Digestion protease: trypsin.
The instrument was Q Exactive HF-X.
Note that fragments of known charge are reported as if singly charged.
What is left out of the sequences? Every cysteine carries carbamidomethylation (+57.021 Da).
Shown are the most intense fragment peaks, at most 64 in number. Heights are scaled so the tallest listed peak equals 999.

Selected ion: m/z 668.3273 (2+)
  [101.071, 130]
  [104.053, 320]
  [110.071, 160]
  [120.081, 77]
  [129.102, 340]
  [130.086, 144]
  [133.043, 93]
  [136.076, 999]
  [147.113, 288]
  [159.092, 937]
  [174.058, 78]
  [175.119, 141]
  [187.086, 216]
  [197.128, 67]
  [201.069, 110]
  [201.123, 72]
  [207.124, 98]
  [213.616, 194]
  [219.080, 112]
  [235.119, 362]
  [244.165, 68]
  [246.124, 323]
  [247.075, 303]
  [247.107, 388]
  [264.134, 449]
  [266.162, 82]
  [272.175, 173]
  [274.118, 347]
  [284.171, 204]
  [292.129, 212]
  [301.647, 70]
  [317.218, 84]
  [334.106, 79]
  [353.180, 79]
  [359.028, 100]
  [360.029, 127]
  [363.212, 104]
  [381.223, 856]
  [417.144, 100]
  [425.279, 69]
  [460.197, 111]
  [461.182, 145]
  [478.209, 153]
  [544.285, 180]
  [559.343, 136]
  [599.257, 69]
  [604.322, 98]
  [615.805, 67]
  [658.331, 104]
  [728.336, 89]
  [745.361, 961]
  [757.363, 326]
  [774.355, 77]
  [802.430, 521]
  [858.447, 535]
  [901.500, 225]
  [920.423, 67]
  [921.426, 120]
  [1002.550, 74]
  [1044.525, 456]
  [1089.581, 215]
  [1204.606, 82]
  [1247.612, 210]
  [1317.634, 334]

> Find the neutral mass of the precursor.
A neutral mass of 1334.640 Da follows from (m/z − 1.00728) × 2.

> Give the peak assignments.
- 147.113: y(1) +K
- 317.218: y(3) +AV
- 559.343: y(5) +IE
- 802.430: y(7) +NE
- 901.500: y(8) +V
- 1002.550: y(9) +T
- 1089.581: y(10) +S
- 1204.606: y(11) +D
- 247.075: b(2) +MD
- 334.106: b(3) +S
- 129.102: y(1)-H2O
- 130.086: y(1)-NH3
- 417.144: b(4)-H2O
- 219.080: a(2)
- 104.053: imm M

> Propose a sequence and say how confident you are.
MDSTVNEIEAVK
Match probability: 99%

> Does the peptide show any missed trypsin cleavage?
None.

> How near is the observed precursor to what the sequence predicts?
The theoretical m/z is 668.3267, which gives an error of +0.9 ppm.

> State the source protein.
Protein disulfide-isomerase (p4hb.S, Q7SY98), residues 425 to 436.